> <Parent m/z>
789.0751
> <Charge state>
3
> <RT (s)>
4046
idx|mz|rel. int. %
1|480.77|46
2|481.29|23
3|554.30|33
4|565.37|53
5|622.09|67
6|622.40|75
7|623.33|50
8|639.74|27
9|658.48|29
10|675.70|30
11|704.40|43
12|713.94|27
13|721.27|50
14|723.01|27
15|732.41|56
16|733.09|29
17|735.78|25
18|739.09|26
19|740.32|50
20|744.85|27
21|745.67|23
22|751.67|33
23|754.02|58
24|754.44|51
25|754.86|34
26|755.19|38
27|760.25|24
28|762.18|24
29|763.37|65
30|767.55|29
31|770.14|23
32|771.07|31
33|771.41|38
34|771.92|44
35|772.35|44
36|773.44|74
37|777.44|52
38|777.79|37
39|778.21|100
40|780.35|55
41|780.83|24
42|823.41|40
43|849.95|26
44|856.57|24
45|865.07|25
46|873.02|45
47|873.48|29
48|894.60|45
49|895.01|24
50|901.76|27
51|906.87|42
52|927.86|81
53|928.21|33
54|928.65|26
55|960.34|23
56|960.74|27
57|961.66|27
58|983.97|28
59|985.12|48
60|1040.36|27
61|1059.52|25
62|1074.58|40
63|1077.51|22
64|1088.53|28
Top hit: VNNLLNGYAQGFNPAAVGGYGLR
Conf.: 0.90
Modifications: none
Formula: C106H161N31O31
Calculated monoisotopic mass: 2364.1975 Da
Precursor mass error: +2.5 ppm
Explained intensity: 17%
Precursor neutral mass: 2364.203 Da
Stretches of unproven order: V1-L5, N6-Q10, G11-F12, P14-A16, G19-R23
Explained peaks:
565.37  y5+
622.40  y6+
721.27  y7+
960.74  y10+
1074.58  y11+
639.74  y13++
906.87  y18++
554.30  b5+
823.41  b16++
1059.52  a10+

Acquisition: organism=Arabidopsis thaliana. Sample conditions: strain: Col-0; material: seedlings; time: 12 days growth; extract: Strep-Tactin affinity purification of TST-AGO1 complexes. Protease for the digest: trypsin. Measured on Orbitrap Fusion (CID). Fragment tolerance: 0.5 m/z.